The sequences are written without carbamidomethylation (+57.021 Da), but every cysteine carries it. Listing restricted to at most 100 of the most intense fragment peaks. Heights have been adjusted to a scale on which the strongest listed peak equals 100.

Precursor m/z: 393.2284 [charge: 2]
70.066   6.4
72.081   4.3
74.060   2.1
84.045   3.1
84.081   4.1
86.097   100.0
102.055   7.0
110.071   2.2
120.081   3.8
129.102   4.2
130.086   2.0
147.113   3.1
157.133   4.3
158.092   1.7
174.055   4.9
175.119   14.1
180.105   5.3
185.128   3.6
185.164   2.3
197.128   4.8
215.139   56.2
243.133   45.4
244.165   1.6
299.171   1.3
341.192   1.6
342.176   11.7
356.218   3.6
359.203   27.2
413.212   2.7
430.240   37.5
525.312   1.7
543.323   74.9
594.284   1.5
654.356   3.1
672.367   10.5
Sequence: LEIAPSR (99%)
PTMs: none; Precursor error: -2.6 ppm; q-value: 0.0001; From protein: Integration host factor (RAM_14000, A0A9R0NVA5); Position in protein: 79-85; Measured neutral mass: 784.442 Da; Order taken from the database: P5-S6
Assigned peaks: 86.097: Imm-L/I, 543.323: y5, 215.139: a2, 243.133: b2, 430.240: y4, 359.203: y3, 175.119: y1, 342.176: y3-NH3, 672.367: y6, 102.055: Imm-E, 70.066: Imm-P, 157.133: internal IA-CO, 185.128: internal IA, 356.218: b3, 654.356: y6-H2O, 84.045: Imm-E-H2O, 413.212: y4-NH3, 158.092: y1-NH3, 525.312: y5-H2O, 341.192: y3-H2O

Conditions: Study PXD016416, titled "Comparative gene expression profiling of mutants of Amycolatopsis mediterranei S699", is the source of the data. Biological source: Amycolatopsis mediterranei S699. Conditions of this sample: material: cells. The proteins were cleaved with trypsin. Instrument used: Q Exactive.